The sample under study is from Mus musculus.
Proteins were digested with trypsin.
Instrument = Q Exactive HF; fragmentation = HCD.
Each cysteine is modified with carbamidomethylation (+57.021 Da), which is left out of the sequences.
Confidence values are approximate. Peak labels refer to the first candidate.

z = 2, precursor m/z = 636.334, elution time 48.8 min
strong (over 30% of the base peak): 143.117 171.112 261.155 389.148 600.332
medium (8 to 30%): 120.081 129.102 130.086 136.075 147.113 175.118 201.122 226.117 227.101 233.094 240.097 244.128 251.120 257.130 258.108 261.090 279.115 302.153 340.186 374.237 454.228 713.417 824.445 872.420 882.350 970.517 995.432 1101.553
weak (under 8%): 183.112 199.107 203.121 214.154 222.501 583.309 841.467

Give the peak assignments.
147.113 (y1 +K); 261.155 (y2 +N); 374.237 (y3 +I); 600.332 (y5 +PE); 713.417 (y6 +I); 841.467 (y7 +Q); 970.517 (y8 +E); 1101.553 (y9 +M); 171.112 (b2 +AV); 302.153 (b3 +M); 129.102 (y1-H2O); 130.086 (y1-NH3); 244.128 (y2-NH3); 583.309 (y5-NH3); 824.445 (y7-NH3); 143.117 (a2); 199.107 (int(PE-CO)); 227.101 (int(PE)); 233.094 (int(ME-CO)); 240.097 (int(EQ-H2O)); 258.108 (int(EQ)); 261.090 (int(ME)); 340.186 (int(IPE)); 389.148 (int(MEQ)); 454.228 (int(PEIN))

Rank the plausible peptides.
AVMEQIPEINK [very strong]

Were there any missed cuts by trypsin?
There are none.